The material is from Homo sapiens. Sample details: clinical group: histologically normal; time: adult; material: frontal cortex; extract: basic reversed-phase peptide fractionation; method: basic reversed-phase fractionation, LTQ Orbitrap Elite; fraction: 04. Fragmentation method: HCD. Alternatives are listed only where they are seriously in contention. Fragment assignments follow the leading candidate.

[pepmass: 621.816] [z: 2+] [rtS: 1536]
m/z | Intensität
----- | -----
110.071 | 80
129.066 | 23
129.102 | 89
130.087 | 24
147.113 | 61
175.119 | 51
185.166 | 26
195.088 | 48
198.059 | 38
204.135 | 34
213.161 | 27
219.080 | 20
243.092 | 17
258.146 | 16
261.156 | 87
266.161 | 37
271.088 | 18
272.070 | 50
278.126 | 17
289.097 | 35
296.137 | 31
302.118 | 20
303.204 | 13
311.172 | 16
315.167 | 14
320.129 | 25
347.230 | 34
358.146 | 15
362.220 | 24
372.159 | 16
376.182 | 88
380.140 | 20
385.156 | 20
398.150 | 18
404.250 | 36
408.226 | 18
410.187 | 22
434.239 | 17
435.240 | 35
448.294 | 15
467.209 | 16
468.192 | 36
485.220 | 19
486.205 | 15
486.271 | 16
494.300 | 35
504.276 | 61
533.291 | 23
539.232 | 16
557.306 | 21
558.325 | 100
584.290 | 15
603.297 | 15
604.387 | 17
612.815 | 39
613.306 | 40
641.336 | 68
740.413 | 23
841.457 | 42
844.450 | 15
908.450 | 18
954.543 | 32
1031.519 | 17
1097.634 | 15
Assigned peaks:
129.102 → y1-H2O+
376.182 → y4+
261.156 → y3+
110.071 → imm(H)
641.336 → y6+
504.276 → y5+
147.113 → y1+
272.070 → b2-NH3+
841.457 → y8+
613.306 → precursor-NH3++
612.815 → precursor-H2O++
266.161 → int. HK
289.097 → b2+
204.135 → y2+
954.543 → y9+
130.087 → y1-NH3+
740.413 → y7+
385.156 → b3-NH3+
485.220 → b4-H2O+
271.088 → b2-H2O+
584.290 → b5-H2O+
486.205 → b4-NH3+
Putative peptide: QC[Carbamidomethyl]LTVHKN[Deamidated]GGK
Chance of being right: 99%
PTMs: carbamidomethylation on C2 and deamidation on N8; Chemical formula: C51H87N17O17S; Intensity explained: 49%; Bond coverage: 9 of 10; Protein: WD repeat-containing protein 1 (WDR1, O75083); Protein positions: 324-334; Observed mass: 1241.617 Da; Order not fixed by the main ion series: Q1-C2